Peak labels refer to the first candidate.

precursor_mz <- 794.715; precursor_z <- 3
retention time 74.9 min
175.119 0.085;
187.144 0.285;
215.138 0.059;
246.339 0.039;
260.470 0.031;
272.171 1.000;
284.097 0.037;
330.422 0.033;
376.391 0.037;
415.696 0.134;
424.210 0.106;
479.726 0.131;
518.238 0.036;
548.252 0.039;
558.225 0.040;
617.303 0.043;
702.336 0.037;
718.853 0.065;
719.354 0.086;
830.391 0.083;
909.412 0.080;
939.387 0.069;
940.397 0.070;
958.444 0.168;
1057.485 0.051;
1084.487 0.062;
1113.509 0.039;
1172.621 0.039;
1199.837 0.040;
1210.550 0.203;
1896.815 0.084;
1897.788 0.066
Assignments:
175.119: y1
272.171: y2
518.238: y4
617.303: y5
909.412: y7
1113.509: y9
1210.550: y10
1084.487: y18^2
215.138: b2
548.252: y9-H2O^2
187.144: a2
Peptide call: TLPPQHQNQQPGFEYVMDPR [strong, 90%]
PTMs: none
Molecular formula: C105H156N30O32S
Backbone bonds with an ion: 8 of 19
From protein: Oxidoreductase (BATR1942_02850, A0ABM5LUI0)
Location: 8-27
Taxon: Bacillus atrophaeus
Observed mass: 2381.123 Da
Order taken from the database: T1-L2, P3-Q10, G12-F13, E14-Y15, M17-D18

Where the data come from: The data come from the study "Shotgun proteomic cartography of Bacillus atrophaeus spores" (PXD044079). The sample originates from Bacillus atrophaeus ATCC 9372. Sample conditions: strain: ATCC 9372; material: spores; extract: SDS-PAGE single band, trypsin digest. The sample was digested using trypsin. MS/MS acquired on Q Exactive HF.